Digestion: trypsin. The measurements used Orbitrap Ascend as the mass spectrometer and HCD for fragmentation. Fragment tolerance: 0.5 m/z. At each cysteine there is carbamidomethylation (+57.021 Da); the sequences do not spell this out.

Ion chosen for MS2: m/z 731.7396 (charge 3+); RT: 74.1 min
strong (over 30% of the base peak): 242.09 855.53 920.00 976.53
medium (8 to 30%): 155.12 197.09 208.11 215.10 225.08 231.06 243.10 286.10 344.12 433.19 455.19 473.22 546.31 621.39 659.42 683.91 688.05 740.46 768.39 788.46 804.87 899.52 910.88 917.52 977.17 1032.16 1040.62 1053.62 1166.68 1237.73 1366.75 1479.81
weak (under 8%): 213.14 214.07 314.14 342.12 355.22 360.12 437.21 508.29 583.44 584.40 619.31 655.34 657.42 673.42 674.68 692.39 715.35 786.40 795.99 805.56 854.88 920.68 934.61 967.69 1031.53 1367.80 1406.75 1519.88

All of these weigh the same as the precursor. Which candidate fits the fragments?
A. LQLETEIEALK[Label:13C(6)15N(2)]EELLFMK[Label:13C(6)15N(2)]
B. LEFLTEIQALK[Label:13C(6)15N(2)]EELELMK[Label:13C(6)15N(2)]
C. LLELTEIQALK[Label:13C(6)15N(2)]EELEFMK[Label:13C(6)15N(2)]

Result: A, LQLETEIEALK[Label:13C(6)15N(2)]EELLFMK[Label:13C(6)15N(2)].

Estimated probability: 0.99
Interpreted peaks:
155.12  y1+
214.07  a2+
225.08  b2-NH3+
242.09  b2+
286.10  y2+
355.22  b3+
433.19  y3+
546.31  y4+
619.31  y10++
659.42  y5+
683.91  y11++
740.46  y12++
768.39  b13++
788.46  y6+
795.99  y13-H2O++
804.87  y13++
855.53  y14++
899.52  y7-H2O+
917.52  y7+
920.00  y15++
967.69  y16-H2O++
976.53  y16++
1031.53  y17-H2O++
1040.62  y17++
1053.62  y8+
1166.68  y9+
1237.73  y10+
1366.75  y11+
1367.80  y11+ M+1
1479.81  y12+